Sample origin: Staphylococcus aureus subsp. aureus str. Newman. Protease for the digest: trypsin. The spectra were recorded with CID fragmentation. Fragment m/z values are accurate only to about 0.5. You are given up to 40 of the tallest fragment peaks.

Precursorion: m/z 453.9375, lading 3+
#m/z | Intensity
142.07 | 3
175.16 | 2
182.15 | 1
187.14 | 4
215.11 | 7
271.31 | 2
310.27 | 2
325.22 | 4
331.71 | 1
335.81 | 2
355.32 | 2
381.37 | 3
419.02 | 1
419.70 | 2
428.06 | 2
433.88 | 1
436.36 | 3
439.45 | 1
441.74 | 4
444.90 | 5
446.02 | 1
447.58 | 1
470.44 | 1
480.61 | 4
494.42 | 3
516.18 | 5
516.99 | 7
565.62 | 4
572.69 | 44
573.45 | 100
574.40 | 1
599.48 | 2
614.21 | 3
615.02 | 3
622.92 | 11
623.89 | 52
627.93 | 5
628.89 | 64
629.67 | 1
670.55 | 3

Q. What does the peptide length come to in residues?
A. Residues: 12.

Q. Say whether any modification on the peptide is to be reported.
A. Yes. The peptide carries the following: a heavy SILAC label on R4 and a heavy SILAC label on K12.

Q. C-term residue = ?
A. K (lysine).

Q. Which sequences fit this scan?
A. LTLR(+10.01)PVAEDLSK(+8.01), almost certain, 99%

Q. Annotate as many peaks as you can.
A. 187.14 -> a2; 215.11 -> b2; 355.32 -> y3; 381.37 -> b7++; 494.42 -> b4; 516.99 -> y9++; 573.45 -> y10++; 599.48 -> y5; 623.89 -> y11++; 670.55 -> y6

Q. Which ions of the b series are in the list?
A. b2, b4 and b7.

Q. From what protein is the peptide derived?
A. Phosphoglycerate kinase (pgk, A6QF82), residues 72 to 83.

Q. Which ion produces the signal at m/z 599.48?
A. The ion at m/z 599.48 is y5, corresponding to the last 5 residues (EDLSK), charge 1+.